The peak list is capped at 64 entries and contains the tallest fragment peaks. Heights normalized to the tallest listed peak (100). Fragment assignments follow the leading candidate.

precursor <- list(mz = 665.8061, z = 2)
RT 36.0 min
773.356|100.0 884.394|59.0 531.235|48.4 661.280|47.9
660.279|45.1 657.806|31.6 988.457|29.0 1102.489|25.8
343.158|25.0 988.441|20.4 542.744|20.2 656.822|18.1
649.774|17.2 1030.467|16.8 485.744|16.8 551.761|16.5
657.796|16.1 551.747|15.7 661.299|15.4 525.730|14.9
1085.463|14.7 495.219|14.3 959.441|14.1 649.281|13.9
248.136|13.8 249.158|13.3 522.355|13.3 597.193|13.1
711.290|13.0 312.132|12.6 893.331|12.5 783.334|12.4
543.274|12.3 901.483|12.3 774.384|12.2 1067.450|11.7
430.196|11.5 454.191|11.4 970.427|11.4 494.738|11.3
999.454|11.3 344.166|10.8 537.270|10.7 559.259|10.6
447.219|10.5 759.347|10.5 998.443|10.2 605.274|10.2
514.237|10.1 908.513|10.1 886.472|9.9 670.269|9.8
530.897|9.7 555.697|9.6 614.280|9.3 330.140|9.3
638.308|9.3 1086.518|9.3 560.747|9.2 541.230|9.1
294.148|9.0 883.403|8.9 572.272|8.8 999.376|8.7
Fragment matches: 312.132 int NSQ-H2O, 330.140 int NSQ, 343.158 b3, 430.196 b4, 494.738 y7 2+, 531.235 y3, 541.230 b5-NH3, 542.744 y8-H2O 2+, 551.747 y8 2+, 660.279 y4, 773.356 y5, 883.403 y6-H2O, 884.394 y6-NH3, 970.427 y7-H2O, 988.457 y7, 1085.463 y8-NH3, 1102.489 y8
Proposed sequence: DLNSQLEY(+79.97)LR (prob. 99%)
Elemental formula: C54H88N15O22P
Intensity explained: 42%
Cleavages seen: 6 of 9
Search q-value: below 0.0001
Protein's organism: Homo sapiens
Order not shown by the fragments: D1-L2, Y8-R10

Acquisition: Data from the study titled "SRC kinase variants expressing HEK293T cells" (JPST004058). Sample species: Homo sapiens. Experimental condition: strain: HEK293T; material: cell lysate; extract: TiO2 phosphopeptide enrichment. Proteolytic enzyme: trypsin.